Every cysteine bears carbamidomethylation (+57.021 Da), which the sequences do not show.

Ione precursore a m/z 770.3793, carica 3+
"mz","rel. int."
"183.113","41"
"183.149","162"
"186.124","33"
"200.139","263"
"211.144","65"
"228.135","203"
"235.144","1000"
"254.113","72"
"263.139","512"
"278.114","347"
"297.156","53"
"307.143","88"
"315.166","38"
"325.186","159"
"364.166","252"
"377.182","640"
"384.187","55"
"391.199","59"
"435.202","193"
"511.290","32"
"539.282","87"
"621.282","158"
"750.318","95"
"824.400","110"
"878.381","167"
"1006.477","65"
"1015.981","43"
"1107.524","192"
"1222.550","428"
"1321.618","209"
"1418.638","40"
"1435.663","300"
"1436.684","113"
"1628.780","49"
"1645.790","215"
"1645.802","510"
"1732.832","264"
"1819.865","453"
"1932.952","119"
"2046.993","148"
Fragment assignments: a2 (235.14) | b3 (377.18) | b2 (263.14) | y14 (1645.80) | y16 (1819.87) | y10 (1222.55) | YN internal (278.11) | y12 (1435.66) | y15 (1732.83) | NL-CO internal (200.14) | y3 (364.17) | y11 (1321.62) | NL internal (228.14) | y4 (435.20) | y9 (1107.52) | y7 (878.38) | PI-CO internal (183.15) | PIN internal (325.19) | y5 (621.28) | y18 (2046.99) | y17 (1932.95) | y6 (750.32) | y2 (307.14) | PINVD internal (539.28) | y8 (1006.48) | PI internal (211.14) | YNL internal (391.20) | NLS-H2O internal (297.16) | y14-NH3 (1628.78) | y12-NH3 (1418.64) | NLS internal (315.17)
Peptide matches:
1) VYNLSSPINVDTKQEWAGCK: 99%
Modifications: only the fixed ones
Precursor mass error: +0.1 ppm
Intensity explained: 91%
Bonds covered: 16 of 19
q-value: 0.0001
Source protein: DUF1802 family protein (NVIE_3025, A0A060HUZ7)
Location: 130-149
Taxon: Nitrososphaera viennensis
Measured neutral mass: 2308.116 Da
Order taken from the database: V1-Y2, P7-I8, C19-K20

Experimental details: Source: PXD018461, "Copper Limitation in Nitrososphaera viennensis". Sample from Nitrososphaera viennensis EN76. Sample details: strain: EN76; material: cells; treatment: copper limitation (TETA chelator); time: 13 days; extract: TRIzol protein extract. Proteins were proteolysed with trypsin. Data acquired on Q Exactive Plus. The peak lists were processed by MaxQuant, which moves fragments of known charge to their 1+ m/z.